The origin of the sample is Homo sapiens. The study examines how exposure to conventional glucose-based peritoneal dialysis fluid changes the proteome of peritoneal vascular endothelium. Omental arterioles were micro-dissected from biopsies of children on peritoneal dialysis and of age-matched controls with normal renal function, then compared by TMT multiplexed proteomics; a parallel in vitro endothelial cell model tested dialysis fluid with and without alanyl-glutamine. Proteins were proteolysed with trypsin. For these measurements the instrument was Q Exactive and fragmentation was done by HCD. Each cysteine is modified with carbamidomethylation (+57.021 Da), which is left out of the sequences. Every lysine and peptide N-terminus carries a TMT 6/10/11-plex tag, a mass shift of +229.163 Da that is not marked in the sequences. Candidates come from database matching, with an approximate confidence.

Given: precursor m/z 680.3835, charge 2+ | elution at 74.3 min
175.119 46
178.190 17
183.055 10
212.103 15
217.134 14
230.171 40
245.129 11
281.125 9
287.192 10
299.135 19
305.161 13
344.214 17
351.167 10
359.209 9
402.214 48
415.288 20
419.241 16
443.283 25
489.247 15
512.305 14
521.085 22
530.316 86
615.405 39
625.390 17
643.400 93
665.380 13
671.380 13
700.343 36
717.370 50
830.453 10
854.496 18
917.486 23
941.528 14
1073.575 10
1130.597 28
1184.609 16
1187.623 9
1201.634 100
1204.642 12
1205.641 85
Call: GGVSIPNSPFR, near certain, 99%
Intensity explained: 69% | Cleavages seen: 8 of 10 | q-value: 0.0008 | Order taken from the database: P6-N7, P9-F10
Labelled peaks: 643.400 (b5), 530.316 (b4), 717.370 (y6), 402.214 (y3-NH3), 175.119 (y1), 230.171 (tag ion), 615.405 (a5), 700.343 (y6-NH3), 443.283 (b3), 917.486 (y8), 415.288 (a3), 299.135 (int. PNS), 854.496 (b7), 625.390 (b5-H2O), 344.214 (b2), 419.241 (y3), 489.247 (y4-NH3), 212.103 (int. PN), 941.528 (b8), 217.134 (int. PF-CO), 512.305 (b4-H2O), 671.380 (p-H2O^2+), 305.161 (y2-NH3), 245.129 (int. PF), 830.453 (y7), 1073.575 (y10), 287.192 (b1), 281.125 (int. PNS-H2O)